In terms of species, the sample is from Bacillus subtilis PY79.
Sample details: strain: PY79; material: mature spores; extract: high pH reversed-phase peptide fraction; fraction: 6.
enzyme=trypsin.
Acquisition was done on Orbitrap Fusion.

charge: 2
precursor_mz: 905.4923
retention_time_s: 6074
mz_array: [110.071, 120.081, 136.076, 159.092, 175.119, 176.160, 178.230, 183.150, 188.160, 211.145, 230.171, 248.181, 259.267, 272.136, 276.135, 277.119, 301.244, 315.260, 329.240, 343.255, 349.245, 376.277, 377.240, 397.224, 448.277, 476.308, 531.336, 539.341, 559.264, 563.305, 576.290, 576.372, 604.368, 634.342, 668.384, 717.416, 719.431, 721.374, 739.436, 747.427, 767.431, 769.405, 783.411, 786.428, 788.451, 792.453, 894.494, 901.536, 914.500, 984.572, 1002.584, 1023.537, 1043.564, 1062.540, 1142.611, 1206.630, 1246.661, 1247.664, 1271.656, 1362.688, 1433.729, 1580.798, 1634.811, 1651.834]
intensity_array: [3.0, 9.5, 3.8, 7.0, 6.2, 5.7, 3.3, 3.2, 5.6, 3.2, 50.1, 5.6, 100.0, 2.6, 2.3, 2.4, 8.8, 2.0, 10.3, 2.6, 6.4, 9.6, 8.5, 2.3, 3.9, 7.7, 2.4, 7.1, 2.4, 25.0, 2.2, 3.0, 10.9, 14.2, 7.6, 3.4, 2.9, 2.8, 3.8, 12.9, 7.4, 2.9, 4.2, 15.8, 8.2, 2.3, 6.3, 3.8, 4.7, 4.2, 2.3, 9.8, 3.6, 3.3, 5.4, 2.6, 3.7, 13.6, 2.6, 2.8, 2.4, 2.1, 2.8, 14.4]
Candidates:
#1 (tmt)-VFQYFLDEYK(tmt) [99%]
Modified residues: a TMT 6/10/11-plex tag on the N-terminus and a TMT 6/10/11-plex tag on K10
Molecular formula: C83[13C]8H130N14[15N]2O22
Calculated monoisotopic mass: 1808.9755 Da
Precursor error: -3.0 ppm
Intensity explained: 32%
Bonds covered: 9 of 9
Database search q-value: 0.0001
Species: Bacillus subtilis
Measured neutral mass: 1808.970 Da
Order taken from the database: none
Peaks accounted for: 230.17: intact tag, 604.37: b3, 329.24: b1, 376.28: y1, 120.08: imm F, 301.24: a1, 476.31: b2, 668.38: y3, 767.43: b4, 539.34: y2, 1142.61: b7, 914.50: b5, 783.41: y4, 136.08: imm Y, 739.44: a4, 1043.56: y6, 576.37: a3, 1206.63: y7, 1271.66: b8